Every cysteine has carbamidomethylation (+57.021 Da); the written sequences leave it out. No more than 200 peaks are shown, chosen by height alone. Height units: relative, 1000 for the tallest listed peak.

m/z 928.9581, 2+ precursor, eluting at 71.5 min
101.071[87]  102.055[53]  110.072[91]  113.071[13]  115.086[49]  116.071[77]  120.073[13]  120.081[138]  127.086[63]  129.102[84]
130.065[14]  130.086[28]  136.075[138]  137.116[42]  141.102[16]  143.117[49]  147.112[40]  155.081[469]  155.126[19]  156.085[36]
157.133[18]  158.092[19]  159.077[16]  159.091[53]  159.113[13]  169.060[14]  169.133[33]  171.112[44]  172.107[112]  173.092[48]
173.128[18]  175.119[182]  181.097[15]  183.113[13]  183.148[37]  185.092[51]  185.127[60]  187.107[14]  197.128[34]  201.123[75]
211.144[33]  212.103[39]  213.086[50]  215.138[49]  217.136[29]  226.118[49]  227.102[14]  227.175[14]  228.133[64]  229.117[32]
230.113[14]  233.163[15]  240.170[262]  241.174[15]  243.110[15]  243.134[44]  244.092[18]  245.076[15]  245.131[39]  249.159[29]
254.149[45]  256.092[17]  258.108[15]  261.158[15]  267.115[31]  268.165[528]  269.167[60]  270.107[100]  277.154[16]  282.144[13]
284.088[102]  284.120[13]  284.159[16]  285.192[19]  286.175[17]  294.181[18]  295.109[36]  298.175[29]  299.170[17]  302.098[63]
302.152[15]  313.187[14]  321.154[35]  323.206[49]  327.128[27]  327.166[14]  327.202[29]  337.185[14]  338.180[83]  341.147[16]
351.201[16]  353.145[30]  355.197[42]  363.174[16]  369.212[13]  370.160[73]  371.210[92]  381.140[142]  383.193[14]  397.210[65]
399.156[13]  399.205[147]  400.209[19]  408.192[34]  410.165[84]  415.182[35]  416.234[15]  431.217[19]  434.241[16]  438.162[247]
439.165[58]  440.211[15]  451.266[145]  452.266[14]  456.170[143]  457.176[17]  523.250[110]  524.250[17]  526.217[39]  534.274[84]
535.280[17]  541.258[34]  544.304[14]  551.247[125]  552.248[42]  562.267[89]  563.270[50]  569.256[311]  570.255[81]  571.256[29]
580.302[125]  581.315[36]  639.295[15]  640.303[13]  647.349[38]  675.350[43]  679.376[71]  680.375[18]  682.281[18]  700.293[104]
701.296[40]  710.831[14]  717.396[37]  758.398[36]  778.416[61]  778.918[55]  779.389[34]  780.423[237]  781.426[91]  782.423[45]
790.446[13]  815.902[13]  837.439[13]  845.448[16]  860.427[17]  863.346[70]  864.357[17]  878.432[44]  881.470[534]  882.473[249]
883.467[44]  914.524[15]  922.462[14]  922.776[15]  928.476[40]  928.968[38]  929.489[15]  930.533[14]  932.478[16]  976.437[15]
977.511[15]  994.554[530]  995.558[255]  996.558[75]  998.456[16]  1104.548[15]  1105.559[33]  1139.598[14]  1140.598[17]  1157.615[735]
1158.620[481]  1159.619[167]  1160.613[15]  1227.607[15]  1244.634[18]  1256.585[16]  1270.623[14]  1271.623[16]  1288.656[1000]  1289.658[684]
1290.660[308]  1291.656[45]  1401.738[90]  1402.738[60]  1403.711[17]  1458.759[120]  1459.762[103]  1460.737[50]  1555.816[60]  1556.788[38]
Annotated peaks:
| m/z | ion |
|---|---|
| 175.119 | y1 +R |
| 338.180 | y2 +Y |
| 451.266 | y3 +L |
| 580.302 | y4 +E |
| 679.376 | y5 +V |
| 780.423 | y6 +T |
| 881.470 | y7 +T |
| 994.554 | y8 +L |
| 1157.615 | y9 +Y |
| 1288.656 | y10 +M |
| 1401.738 | y11 +I |
| 1458.759 | y12 +G |
| 1555.816 | y13 +P |
| 778.416 | y13++ |
| 302.098 | b3 +EGD |
| 456.170 | b5 +PG |
| 569.256 | b6 +I |
| 700.293 | b7 +M |
| 976.437 | b9 +YL |
| 158.092 | y1-NH3 |
| 321.154 | y2-NH3 |
| 434.241 | y3-NH3 |
| 1139.598 | y9-H2O |
| 1140.598 | y9-NH3 |
| 1271.623 | y10-NH3 |
| 169.060 | b2-H2O |
| 284.088 | b3-H2O |
| 381.140 | b4-H2O |
| 438.162 | b5-H2O |
| 551.247 | b6-H2O |
| 682.281 | b7-H2O |
| 102.055 | a1 |
| 159.077 | a2 |
| 541.258 | a6 |
| 127.086 | internal PG-CO |
| 143.117 | internal GI-CO |
| 155.081 | internal PG |
| 171.112 | internal GI |
| 173.128 | internal TV-CO |
| 183.113 | internal TV-H2O |
| 185.092 | internal DP-CO |
| 197.128 | internal LT-H2O |
| 201.123 | internal TV |
| 213.086 | internal DP |
| 215.138 | internal LT |
| 217.136 | internal IM-CO |
| 229.117 | internal VE |
| 243.134 | internal EL |
| 245.131 | internal IM |
| 249.159 | internal YL-CO |
| 267.115 | internal MY-CO |
| 268.165 | internal PGI |
| 270.107 | internal GDP |
| 277.154 | internal YL |
| 295.109 | internal MY |
| 302.152 | internal GIM |
| 327.128 | internal GDPG |
| 383.193 | internal DPGI |
| 399.205 | internal PGIM |
| 408.192 | internal IMY |
| 562.267 | internal PGIMY |
| 675.350 | internal PGIMYL |
| 136.075 | immonium Y |
| 156.085 | internal PG isotope |
| 269.167 | internal PGI isotope |
| 400.209 | internal PGIM isotope |
| 439.165 | b5-H2O isotope |
| 452.266 | y3 isotope |
| 457.176 | b5 isotope |
| 552.248 | b6-H2O isotope |
| 563.270 | internal PGIMY isotope |
| 570.255 | b6 isotope |
| 571.256 | b6 2nd isotope |
| 680.375 | y5 isotope |
| 701.296 | b7 isotope |
| 778.918 | y13++ isotope |
| 781.426 | y6 isotope |
| 782.423 | y6 2nd isotope |
| 882.473 | y7 isotope |
| 995.558 | y8 isotope |
| 996.558 | y8 2nd isotope |
| 1158.620 | y9 isotope |
| 1159.619 | y9 2nd isotope |
| 1160.613 | y9 3rd isotope |
| 1289.658 | y10 isotope |
| 1290.660 | y10 2nd isotope |
| 1291.656 | y10 3rd isotope |
| 1402.738 | y11 isotope |
| 1459.762 | y12 isotope |
Candidate sequences:
1) EGDPGIMYLTTVELYR (firm)
PTMs: none | Formula: C83H129N19O27S | Bond coverage: 13 of 15 | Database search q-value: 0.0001 | Source protein: Kinesin-like protein KIF18B (KIF18B, Q86Y91) | Protein positions: 123-138 | Order not fixed by the main ion series: E1-D3

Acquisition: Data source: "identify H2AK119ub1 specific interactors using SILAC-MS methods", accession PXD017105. Biological source: Homo sapiens. Sample details: strain: HEK293T; material: nuclear extract pull-down; extract: mononucleosome pull-down, in-gel digest; bait: H2AK119ub1 mononucleosome and unmodified H2A mononucleosome mixed. Digestion protease: trypsin. These are HCD spectra acquired on Q Exactive.